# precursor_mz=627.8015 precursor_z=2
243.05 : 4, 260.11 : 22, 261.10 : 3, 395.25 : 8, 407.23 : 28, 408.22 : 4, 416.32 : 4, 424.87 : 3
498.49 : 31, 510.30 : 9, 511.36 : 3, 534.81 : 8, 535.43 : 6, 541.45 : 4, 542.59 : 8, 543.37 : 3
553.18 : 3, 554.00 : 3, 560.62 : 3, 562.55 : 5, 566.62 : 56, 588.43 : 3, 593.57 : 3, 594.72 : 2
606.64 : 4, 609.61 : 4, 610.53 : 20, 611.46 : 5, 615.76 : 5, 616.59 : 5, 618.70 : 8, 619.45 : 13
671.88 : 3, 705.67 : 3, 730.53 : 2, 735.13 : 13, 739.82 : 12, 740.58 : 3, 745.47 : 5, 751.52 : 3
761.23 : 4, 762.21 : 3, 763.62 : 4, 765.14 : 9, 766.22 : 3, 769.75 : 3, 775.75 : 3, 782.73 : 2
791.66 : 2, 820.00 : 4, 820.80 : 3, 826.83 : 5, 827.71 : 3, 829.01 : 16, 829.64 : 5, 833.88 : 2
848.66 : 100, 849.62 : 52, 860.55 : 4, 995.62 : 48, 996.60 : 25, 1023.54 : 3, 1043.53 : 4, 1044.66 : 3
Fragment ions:
- 395.25: y3
- 510.30: y4
- 751.52: y6
- 848.66: y7
- 995.62: y8
- 498.49: y8^2
- 260.11: b2
- 407.23: b3
- 745.47: b6
- 860.55: b7
- 1023.54: b8
- 243.05: b2-NH3
- 408.22: b3+i
- 511.36: y4+i
- 849.62: y7+i
- 996.60: y8+i
Sequence: MQFPQIDYGR
How sure: 99%
Mods: none | Chemical formula: C56H83N15O16S | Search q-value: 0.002

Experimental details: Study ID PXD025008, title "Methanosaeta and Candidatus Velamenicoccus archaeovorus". Conditions of this sample: run type: fraction series; organism: Methanosaeta and Candidatus Velamenicoccus archaeovorus (enrichment culture); material: cells; medium: methanogenic medium with limonene as carbon source; fraction: gel slice 10. Enzymatic digestion was performed using trypsin. The peptide ions were fragmented by CID; the mass spectrometer was LTQ Orbitrap Velos. Low-resolution MS/MS; allow 0.5 m/z on fragment masses.